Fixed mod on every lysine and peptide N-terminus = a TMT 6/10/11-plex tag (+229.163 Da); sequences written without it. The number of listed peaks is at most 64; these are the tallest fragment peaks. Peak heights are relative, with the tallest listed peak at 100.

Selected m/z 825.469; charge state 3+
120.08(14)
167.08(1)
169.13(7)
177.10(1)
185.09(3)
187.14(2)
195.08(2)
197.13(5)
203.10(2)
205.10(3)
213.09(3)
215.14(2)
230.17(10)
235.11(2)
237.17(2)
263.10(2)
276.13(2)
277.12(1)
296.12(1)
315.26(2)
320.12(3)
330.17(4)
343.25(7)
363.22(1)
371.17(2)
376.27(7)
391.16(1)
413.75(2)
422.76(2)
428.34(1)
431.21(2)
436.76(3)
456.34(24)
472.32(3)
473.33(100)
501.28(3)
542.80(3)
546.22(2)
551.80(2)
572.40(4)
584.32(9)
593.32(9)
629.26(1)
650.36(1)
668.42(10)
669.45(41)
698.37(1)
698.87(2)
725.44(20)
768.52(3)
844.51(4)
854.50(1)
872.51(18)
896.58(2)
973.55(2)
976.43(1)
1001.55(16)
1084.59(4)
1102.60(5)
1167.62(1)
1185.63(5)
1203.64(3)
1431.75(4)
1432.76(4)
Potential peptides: {"LLPDGFETTLDFGAVPVPK": "99%"}
Molecular formula: C111[13C]8H186N22[15N]2O32
Monoisotopic mass: 2473.3874 Da
Cleavages seen: 15 of 18
Residues whose order the peaks leave open: P3-D4, L10-D11, G13-A14
Peak labels:
immonium F 120.08
int VP-CO 169.13
int GF-CO 177.10
int PD-CO 185.09
int TL-CO 187.14
int VP 197.13
int TT 203.10
int GF 205.10
int PD 213.09
int TL 215.14
whole tag 230.17
int DF-CO 235.11
y2++ 237.17
int DF 263.10
int FGA 276.13
int FE 277.12
a1 315.26
int DGF 320.12
int TLD 330.17
b1 343.25
y1 376.27
int DFGA 391.16
a2 428.34
int TTLD 431.21
b2 456.34
y2 473.33
int PDGFE 546.22
y3 572.40
b4 668.42
y4 669.45
b5 725.44
y5 768.52
a6 844.51
b6-H2O 854.50
b6 872.51
y7 896.58
a7 973.55
b7 1001.55
b8-H2O 1084.59
b8 1102.60
b9-H2O 1185.63
b9 1203.64
b11 1431.75
b11 isotope 1432.76

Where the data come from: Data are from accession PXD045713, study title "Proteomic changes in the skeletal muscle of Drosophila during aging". Organism: Drosophila melanogaster. Conditions of this sample: run type: fraction series; strain: w1118; material: thorax (skeletal muscle), male; mixed conditions: age 1 week and 8 weeks; fraction: 1. The digesting enzyme was trypsin. Data were collected with HCD fragmentation on Orbitrap Fusion.